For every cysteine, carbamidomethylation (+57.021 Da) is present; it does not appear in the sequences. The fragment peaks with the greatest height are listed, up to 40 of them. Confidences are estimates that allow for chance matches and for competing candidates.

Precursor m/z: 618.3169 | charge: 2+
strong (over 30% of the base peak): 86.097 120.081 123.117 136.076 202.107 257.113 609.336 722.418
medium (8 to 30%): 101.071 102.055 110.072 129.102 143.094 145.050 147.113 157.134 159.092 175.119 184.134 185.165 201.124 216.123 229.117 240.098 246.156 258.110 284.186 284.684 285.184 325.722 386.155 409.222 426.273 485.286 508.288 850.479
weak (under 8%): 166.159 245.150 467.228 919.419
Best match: (+27.99)-DIEQLTVYAR
ID confidence: 0.85
Also possible: none of these (confidence 0.15)
Modified residues: formylation on the N-terminus; Calculated monoisotopic mass: 1234.6194 Da; Mass error: -0.1 ppm; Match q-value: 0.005; Protein: Extrinsic protein in photosystem II (Esi_0099_0089, D8LUC2); Precursor neutral mass: 1234.619 Da; Stretches of unproven order: D1-I2
Peak labels: 175.119 (y1+) | 246.156 (y2+) | 409.222 (y3+) | 508.288 (y4+) | 609.336 (y5+) | 722.418 (y6+) | 850.479 (y7+) | 257.113 (b2+) | 386.155 (b3+) | 229.117 (a2+) | 201.124 (int. TV) | 240.098 (int. EQ-H2O) | 258.110 (int. EQ) | 86.097 (immonium L/I) | 101.071 (immonium Q) | 102.055 (immonium E) | 136.076 (immonium Y)

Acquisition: This sample is of Ectocarpus siliculosus origin. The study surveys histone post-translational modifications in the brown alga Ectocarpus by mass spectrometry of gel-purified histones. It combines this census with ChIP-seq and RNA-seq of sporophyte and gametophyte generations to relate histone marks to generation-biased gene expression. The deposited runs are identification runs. Conditions of this sample: strain: Ec32; material: histones from isolated nuclei; extract: acid-extracted histones, SDS-PAGE gel band, protease digest. Digest: trypsin. Instrument: Q Exactive HF-X; fragmentation: HCD.